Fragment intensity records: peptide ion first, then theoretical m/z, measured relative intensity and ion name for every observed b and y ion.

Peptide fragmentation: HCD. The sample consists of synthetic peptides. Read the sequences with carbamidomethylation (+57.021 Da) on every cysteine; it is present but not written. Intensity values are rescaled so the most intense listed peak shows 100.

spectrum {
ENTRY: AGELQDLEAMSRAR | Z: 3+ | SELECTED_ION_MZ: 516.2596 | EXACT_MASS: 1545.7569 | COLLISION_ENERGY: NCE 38
"Ion m/z","RA","annotation"
"129.07","38","b2"
"175.12","18","y1"
"246.16","7","y2"
"258.11","38","b3"
"310.67","3","y5 2+"
"346.19","32","y6 2+"
"371.19","4","b4"
"410.71","17","y7 2+"
"467.25","100","y8 2+"
"489.29","4","y4"
"524.76","74","y9 2+"
"588.79","78","y10 2+"
"620.33","5","y5"
"645.34","68","y11 2+"
"691.37","11","y6"
"709.86","12","y12 2+"
"738.37","29","y13 2+"
"820.41","6","y7"
"933.49","4","y8"
"1048.52","4","y9"
}

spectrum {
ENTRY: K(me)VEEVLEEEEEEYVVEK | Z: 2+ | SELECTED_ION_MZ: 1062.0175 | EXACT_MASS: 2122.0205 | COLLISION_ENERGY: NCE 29
"Ion m/z","RA","annotation"
"147.11","29","y1"
"242.19","12","b2"
"276.16","49","y2"
"371.23","27","b3"
"375.22","76","y3"
"474.29","32","y4"
"500.27","44","b4"
"599.34","48","b5"
"614.80","17","b10 2+"
"637.36","28","y5"
"679.32","45","b11 2+"
"712.42","62","b6"
"743.84","100","b12 2+"
"825.38","43","b13 2+"
"841.47","54","b7"
"895.44","11","y7"
"970.51","36","b8"
"988.96","9","b16 2+"
"1024.48","10","y8"
"1099.55","37","b9"
"1228.59","33","b10"
"1282.57","35","y10"
"1357.64","14","b11"
"1411.61","14","y11"
"1486.68","69","b12"
"1524.70","15","y12"
"1623.76","13","y13"
"1649.74","15","b13"
"1748.81","14","b14"
}

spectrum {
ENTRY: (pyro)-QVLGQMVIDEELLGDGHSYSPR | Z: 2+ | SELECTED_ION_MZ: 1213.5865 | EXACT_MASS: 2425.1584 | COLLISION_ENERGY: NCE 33
"Ion m/z","RA","annotation"
"175.12","9","y1"
"272.17","17","y2"
"324.19","31","b3"
"359.20","17","y3"
"381.21","19","b4"
"509.27","100","b5"
"522.27","10","y4"
"609.30","18","y5"
"640.31","97","b6"
"730.34","4","y13 2+"
"739.38","36","b7"
"746.36","8","y6"
"787.86","3","y14 2+"
"803.38","61","y7"
"844.40","5","y15 2+"
"852.46","11","b8"
"893.93","4","y16 2+"
"918.41","10","y8"
"959.45","5","y17 2+"
"975.43","56","y9"
"1051.99","3","y19 2+"
"1088.51","33","y10"
"1108.54","1","y20 2+"
"1201.60","22","y11"
"1330.64","17","y12"
"1459.68","20","y13"
"1574.71","45","y14"
"1687.79","38","y15"
"1786.86","16","y16"
"1917.90","5","y17"
}

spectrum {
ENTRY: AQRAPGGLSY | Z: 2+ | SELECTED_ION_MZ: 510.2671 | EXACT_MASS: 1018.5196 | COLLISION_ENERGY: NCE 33
"Ion m/z","RA","annotation"
"182.08","100","y1"
"200.10","5","b2"
"269.11","94","y2"
"319.67","8","b7 2+"
"356.20","17","b3"
"376.21","15","b8 2+"
"410.72","8","y8 2+"
"419.73","14","b9 2+"
"427.24","20","b4"
"524.29","2","b5"
"581.32","12","b6"
"593.29","7","y6"
"638.34","67","b7"
"664.33","2","y7"
"751.42","99","b8"
"820.43","28","y8"
"838.45","40","b9"
"948.49","1","y9"
}

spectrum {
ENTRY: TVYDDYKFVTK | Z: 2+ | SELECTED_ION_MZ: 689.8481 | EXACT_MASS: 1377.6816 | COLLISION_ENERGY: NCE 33
"Ion m/z","RA","annotation"
"147.11","19","y1"
"201.12","62","b2"
"248.16","26","y2"
"347.23","8","y3"
"393.23","5","y6 2+"
"450.74","5","y7 2+"
"494.30","31","y4"
"508.26","11","y8 2+"
"589.79","43","y9 2+"
"622.39","17","y5"
"639.32","8","y10 2+"
"785.46","26","y6"
"885.40","4","b7"
"900.48","30","y7"
"1015.51","49","y8"
"1032.47","18","b8"
"1178.57","100","y9"
}

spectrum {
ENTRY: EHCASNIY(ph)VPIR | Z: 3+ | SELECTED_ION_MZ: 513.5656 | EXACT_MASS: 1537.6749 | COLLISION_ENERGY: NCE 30
"Ion m/z","RA","annotation"
"175.12","21","y1"
"193.13","4","y3 2+"
"267.11","11","b2"
"288.20","3","y2"
"385.26","80","y3"
"420.72","10","y6 2+"
"427.14","9","b3"
"484.32","50","y4"
"498.18","5","b4"
"585.21","4","b5"
"699.25","37","b6"
"727.35","100","y5"
"812.34","17","b7"
"840.44","5","y6"
"1055.37","5","b8"
}

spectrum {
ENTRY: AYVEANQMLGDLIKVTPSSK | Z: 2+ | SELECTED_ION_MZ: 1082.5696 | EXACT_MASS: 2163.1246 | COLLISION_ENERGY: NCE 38
"Ion m/z","RA","annotation"
"147.11","13","y1"
"234.14","26","y2"
"235.11","91","b2"
"321.18","15","y3"
"334.18","32","b3"
"418.23","100","y4"
"463.22","19","b4"
"519.28","46","y5"
"534.26","6","b5"
"618.35","32","y6"
"648.30","11","b6"
"746.44","34","y7"
"776.36","12","b7"
"859.52","11","y8"
"907.40","4","b8"
"972.61","7","y9"
"1144.66","21","y11"
"1257.74","13","y12"
"1388.78","5","y13"
}

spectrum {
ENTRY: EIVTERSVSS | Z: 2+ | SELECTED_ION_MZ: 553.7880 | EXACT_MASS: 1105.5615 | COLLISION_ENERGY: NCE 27
"Ion m/z","RA","annotation"
"106.05","10","y1"
"193.08","37","y2"
"243.13","38","b2"
"342.20","5","b3"
"383.19","4","y7 2+"
"432.72","4","y8 2+"
"535.28","10","y5"
"664.33","25","y6"
"765.37","96","y7"
"815.43","4","b7"
"864.44","100","y8"
"914.49","16","b8"
}

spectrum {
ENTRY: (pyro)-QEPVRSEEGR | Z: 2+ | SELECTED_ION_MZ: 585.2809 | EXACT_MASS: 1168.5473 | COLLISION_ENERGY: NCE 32
"Ion m/z","RA","annotation"
"175.12","23","y1"
"232.14","100","y2"
"241.08","5","b2"
"338.13","13","b3"
"361.18","34","y3"
"367.18","2","y6 2+"
"437.20","3","b4"
"465.24","95","y8 2+"
"490.23","7","y4"
"577.26","42","y5"
"593.30","12","b5"
"680.34","5","b6"
"809.38","33","b7"
"938.42","70","b8"
"995.44","15","b9"
}

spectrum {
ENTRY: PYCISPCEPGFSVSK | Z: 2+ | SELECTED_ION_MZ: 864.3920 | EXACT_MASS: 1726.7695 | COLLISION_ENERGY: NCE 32
"Ion m/z","RA","annotation"
"147.11","5","y1"
"234.14","13","y2"
"261.12","40","b2"
"333.21","4","y3"
"420.25","12","y4"
"421.15","100","b3"
"534.24","12","b4"
"554.26","5","y10 2+"
"567.31","4","y5"
"597.78","3","y11 2+"
"621.27","16","b5"
"624.34","4","y6"
"718.32","1","b6"
"721.39","77","y7"
"850.43","9","y8"
"1007.40","6","b8"
"1010.46","6","y9"
"1107.51","77","y10"
"1161.47","1","b10"
"1194.55","54","y11"
"1307.63","14","y12"
"1467.66","11","y13"
"1630.72","2","y14"
}

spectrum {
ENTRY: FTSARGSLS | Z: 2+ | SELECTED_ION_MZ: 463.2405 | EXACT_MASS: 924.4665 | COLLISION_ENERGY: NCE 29
"Ion m/z","RA","annotation"
"106.05","12","y1"
"249.12","11","b2"
"590.33","8","y6"
"677.36","100","y7"
"707.35","13","b7"
"778.41","39","y8"
"820.43","8","b8"
}

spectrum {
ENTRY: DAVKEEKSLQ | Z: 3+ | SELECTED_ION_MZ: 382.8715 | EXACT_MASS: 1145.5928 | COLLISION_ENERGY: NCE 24
"Ion m/z","RA","annotation"
"147.08","15","y1"
"187.07","23","b2"
"260.16","1","y2"
"286.14","3","b3"
"431.24","30","y7 2+"
"444.23","3","b8 2+"
"475.29","3","y4"
"480.77","100","y8 2+"
"500.77","10","b9 2+"
"516.29","19","y9 2+"
"543.28","1","b5"
"604.33","3","y5"
"672.32","3","b6"
"733.37","17","y6"
"800.41","2","b7"
"861.47","1","y7"
"887.45","1","b8"
}